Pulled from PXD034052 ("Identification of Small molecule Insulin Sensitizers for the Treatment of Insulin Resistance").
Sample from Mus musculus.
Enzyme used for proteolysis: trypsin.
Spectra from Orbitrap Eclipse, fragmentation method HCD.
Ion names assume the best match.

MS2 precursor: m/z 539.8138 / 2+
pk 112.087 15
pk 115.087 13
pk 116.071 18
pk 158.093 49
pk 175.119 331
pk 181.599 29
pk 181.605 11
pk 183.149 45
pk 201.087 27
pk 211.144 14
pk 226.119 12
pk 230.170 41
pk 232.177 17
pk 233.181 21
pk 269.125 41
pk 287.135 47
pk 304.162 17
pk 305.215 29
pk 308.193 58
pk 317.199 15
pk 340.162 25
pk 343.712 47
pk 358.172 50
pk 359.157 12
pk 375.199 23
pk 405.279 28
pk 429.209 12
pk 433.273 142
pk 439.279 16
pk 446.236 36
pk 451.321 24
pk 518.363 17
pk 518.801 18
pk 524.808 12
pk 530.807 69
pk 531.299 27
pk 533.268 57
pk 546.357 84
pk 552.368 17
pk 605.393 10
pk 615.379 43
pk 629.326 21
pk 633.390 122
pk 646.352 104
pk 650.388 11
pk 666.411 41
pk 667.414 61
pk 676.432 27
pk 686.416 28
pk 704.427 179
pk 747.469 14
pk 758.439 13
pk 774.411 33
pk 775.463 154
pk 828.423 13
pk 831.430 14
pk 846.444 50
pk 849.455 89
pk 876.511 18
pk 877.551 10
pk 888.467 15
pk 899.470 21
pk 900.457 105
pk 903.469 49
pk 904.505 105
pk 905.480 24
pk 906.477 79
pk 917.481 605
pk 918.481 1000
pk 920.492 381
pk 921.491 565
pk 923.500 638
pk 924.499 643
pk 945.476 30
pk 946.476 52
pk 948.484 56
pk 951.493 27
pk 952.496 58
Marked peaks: 112.087 is R-NH3 immonium, 158.093 is y1-NH3, 175.119 is y1, 287.135 is y2-NH3, 304.162 is y2, 305.215 is cleaved tag, 358.172 is y3-NH3, 359.157 is internal SAAE, 375.199 is y3, 405.279 is a1, 429.209 is y4-NH3, 433.273 is b1, 446.236 is y4, 518.363 is a2, 530.807 is precursor-H2O^2, 531.299 is precursor-NH3^2, 533.268 is y5, 546.357 is b2, 605.393 is a3, 615.379 is b3-H2O, 629.326 is y6-NH3, 633.390 is b3, 646.352 is y6, 676.432 is a4, 686.416 is b4-H2O, 704.427 is b4, 747.469 is a5, 758.439 is b5-NH3, 775.463 is b5, 876.511 is a6, 904.505 is b6
Candidate: [TMTpro]-QLSAAER (confidence 99%)
Modified residues: a TMTpro tag on the N-terminus
Elemental formula: C39[13C]7H80N12[15N]2O15
Error: +2.5 ppm
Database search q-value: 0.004
Organism: Mus musculus
Stretches of unproven order: none